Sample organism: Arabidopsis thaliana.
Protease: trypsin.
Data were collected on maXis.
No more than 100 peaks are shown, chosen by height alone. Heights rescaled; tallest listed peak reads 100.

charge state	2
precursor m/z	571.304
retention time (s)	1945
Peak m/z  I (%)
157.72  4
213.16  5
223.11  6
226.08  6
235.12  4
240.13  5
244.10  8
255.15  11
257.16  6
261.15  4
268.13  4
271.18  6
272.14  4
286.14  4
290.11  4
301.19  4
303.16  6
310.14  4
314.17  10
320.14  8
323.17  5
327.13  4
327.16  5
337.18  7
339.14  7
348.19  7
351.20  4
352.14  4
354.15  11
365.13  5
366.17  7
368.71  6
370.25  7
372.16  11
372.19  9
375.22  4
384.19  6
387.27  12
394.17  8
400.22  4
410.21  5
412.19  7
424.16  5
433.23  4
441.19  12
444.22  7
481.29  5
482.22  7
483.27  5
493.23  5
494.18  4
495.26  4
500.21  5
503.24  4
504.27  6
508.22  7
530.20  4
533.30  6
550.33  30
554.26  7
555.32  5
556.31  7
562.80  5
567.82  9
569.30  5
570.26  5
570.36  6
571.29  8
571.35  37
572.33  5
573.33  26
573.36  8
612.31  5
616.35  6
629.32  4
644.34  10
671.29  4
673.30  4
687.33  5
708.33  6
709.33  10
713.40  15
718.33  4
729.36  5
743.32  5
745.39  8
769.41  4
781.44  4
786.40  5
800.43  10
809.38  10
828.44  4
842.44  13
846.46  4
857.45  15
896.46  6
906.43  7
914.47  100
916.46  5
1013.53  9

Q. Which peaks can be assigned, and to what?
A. 387.27 -> y3 | 550.33 -> y4 | 713.40 -> y5 | 800.43 -> y6 | 857.45 -> y7 | 914.47 -> y8 | 1013.53 -> y9 | 370.25 -> y3-NH3 | 533.30 -> y4-NH3 | 896.46 -> y8-H2O | 257.16 -> a3

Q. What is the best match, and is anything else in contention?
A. QVGGSYYIVR
Confidence: secure

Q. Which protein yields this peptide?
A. AT5G58210 protein (MCK7.8, Q8GWS7), residues 82 to 91; it is shared, with other genes numbering 2.